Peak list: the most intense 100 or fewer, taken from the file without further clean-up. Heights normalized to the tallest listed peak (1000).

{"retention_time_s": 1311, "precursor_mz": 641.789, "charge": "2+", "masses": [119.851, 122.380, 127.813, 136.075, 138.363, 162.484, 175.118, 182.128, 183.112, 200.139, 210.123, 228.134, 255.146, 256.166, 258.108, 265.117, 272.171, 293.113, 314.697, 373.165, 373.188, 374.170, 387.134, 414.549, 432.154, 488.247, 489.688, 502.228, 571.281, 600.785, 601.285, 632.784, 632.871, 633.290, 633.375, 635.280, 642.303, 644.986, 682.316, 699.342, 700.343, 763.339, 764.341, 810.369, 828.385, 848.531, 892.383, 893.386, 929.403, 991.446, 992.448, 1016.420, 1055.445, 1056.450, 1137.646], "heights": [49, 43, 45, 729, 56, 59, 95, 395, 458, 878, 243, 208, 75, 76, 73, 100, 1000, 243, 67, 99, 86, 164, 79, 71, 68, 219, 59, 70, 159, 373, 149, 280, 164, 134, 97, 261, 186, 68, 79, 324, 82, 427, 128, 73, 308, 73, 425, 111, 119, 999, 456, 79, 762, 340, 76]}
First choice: QVYEQM(+15.99)SEPR (0.99)
Molecular formula: C53H83N15O20S
Share of listed intensity explained: 76%
Backbone bonds with an ion: 7 of 9
Protein match: NADH-quinone oxidoreductase subunit B (nuoB, A5FKI9)
Position in protein: 95-104
Species: Flavobacterium johnsoniae
Peak labels: imm(Y) = 136.075; y1 = 175.118; a2 = 200.139; b2-H2O = 210.123; b2 = 228.134; y2-NH3 = 255.146; int EQ = 258.108; int YE-CO = 265.117; y2 = 272.171; int YE = 293.113; y6-H2O++ = 373.165; b3-H2O = 373.188; b3-NH3 = 374.170; y4 = 488.247; b4-H2O = 502.228; y5-CH4SO = 571.281; p-H2O++ = 632.784; p-H2O++ 13C = 633.290; y5 = 635.280; y6-CH4SO = 699.342; y6-CH4SO 13C = 700.343; y6 = 763.339; y6 13C = 764.341; y7-CH4SO = 828.385; y7 = 892.383; y7 13C = 893.386; y8-CH4SO = 991.446; y8-CH4SO 13C = 992.448; y8 = 1055.445; y8 13C = 1056.450

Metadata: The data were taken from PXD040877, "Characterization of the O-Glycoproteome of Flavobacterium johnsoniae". organism=Flavobacterium johnsoniae UW101. Sample details: strain: UW101; extract: SDS-PAGE gel bands, trypsin digest. The protease here was trypsin. Acquisition was done on Orbitrap Fusion Lumos.